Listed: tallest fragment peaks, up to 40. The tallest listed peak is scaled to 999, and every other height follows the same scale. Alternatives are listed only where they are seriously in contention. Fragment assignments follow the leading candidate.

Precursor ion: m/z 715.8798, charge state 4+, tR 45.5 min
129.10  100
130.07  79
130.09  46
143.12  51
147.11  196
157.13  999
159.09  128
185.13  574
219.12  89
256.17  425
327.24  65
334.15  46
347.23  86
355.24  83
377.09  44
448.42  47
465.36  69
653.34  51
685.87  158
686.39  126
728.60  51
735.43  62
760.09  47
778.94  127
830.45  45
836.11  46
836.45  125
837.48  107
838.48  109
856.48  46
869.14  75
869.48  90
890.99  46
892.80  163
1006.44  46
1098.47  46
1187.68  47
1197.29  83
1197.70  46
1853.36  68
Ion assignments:
- 147.11: y1
- 347.23: y3
- 685.87: y13++
- 836.11: y23+++
- 892.80: y25+++
- 185.13: b2
- 256.17: b3
- 355.24: b4
- 129.10: y1-H2O
- 130.09: y1-NH3
- 157.13: a2
- 327.24: a4
- 159.09: imm(W)
Top candidate: ALAVNPRDPPSWSVLAGHSRTVSDSIK
Assignment confidence: 0.60
Other candidates: none

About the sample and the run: Species: Homo sapiens. The protease used was trypsin. Spectra were acquired by HCD fragmentation.